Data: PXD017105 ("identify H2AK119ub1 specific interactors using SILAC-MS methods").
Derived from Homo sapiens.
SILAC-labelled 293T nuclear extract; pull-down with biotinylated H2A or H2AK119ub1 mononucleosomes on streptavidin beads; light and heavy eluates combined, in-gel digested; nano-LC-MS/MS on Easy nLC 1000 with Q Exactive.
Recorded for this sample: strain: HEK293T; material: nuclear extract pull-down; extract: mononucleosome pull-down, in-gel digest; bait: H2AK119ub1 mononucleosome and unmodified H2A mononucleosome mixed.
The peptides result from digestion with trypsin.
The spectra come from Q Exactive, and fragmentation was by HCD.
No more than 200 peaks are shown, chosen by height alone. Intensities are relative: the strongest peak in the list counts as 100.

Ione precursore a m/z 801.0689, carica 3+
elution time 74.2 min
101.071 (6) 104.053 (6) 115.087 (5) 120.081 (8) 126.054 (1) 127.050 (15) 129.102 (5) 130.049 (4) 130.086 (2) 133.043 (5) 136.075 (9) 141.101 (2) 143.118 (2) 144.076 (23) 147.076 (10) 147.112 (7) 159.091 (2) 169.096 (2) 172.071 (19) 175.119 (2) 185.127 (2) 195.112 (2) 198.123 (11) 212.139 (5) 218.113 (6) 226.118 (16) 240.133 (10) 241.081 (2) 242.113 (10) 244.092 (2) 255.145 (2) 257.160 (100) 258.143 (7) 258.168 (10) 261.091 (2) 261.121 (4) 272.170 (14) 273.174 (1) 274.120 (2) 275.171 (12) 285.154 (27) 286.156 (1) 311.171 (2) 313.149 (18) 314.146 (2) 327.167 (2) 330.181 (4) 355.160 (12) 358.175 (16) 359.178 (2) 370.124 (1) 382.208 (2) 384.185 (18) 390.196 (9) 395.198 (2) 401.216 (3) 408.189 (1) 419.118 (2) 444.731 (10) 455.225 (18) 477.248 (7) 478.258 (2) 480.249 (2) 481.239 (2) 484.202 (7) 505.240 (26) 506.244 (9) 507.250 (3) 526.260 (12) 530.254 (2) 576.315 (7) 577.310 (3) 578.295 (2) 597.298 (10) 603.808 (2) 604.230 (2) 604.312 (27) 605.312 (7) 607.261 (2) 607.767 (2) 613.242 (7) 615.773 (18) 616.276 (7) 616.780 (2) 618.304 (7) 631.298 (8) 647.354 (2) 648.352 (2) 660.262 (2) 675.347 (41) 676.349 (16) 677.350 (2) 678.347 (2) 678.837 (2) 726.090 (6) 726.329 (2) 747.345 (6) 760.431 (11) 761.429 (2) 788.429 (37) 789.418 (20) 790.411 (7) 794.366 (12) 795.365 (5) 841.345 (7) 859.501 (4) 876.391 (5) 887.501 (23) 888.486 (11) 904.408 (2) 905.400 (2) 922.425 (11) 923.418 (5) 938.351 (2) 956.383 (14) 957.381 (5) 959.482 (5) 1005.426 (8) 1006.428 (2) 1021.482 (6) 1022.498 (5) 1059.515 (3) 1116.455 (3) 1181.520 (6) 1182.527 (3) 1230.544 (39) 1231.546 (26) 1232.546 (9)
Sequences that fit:
1) [Carbamidomethyl]-NIPPYFVALVPQEEELDDQK: 90%
Mods: carbamidomethylation on the N-terminus
Chemical formula: C109H165N25O36
Precursor mass error: -0.0 ppm
Backbone bonds with an ion: 12 of 19
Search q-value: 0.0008
Taxon: Homo sapiens
Observed mass: 2400.185 Da
Marked peaks:
| m/z | ion |
|---|---|
| 101.07 | imm. Q |
| 120.08 | imm. F |
| 129.10 | y1-H2O |
| 130.09 | y1-NH3 |
| 136.08 | imm. Y |
| 144.08 | a1 |
| 147.11 | y1 |
| 172.07 | b1 |
| 257.16 | a2 |
| 258.14 | y2-NH3 |
| 275.17 | y2 |
| 285.15 | b2 |
| 286.16 | b2 iso1 |
| 355.16 | internal PQE |
| 358.18 | internal PPY |
| 359.18 | internal PPY iso1 |
| 382.21 | b3 |
| 390.20 | y3 |
| 408.19 | internal PYF |
| 481.24 | internal YFVA |
| 484.20 | internal PQEE |
| 505.24 | internal PPYF |
| 506.24 | internal PPYF iso1 |
| 507.25 | internal PPYF iso2 |
| 578.30 | internal PYFVA |
| 604.31 | internal PPYFV |
| 605.31 | internal PPYFV iso1 |
| 607.26 | y10-NH3++ |
| 607.77 | y10-NH3++ iso1 |
| 613.24 | internal PQEEE |
| 615.77 | y10++ |
| 616.28 | y10++ iso1 |
| 616.78 | y10++ iso2 |
| 618.30 | y5 |
| 675.35 | internal PPYFVA |
| 676.35 | internal PPYFVA iso1 |
| 677.35 | internal PPYFVA iso2 |
| 726.33 | internal PQEEEL |
| 747.35 | y6 |
| 876.39 | y7 |
| 959.48 | b8 |
| 1005.43 | y8 |
| 1006.43 | y8 iso1 |
| 1116.46 | y9-NH3 |
| 1230.54 | y10 |
| 1231.55 | y10 iso1 |
| 1232.55 | y10 iso2 |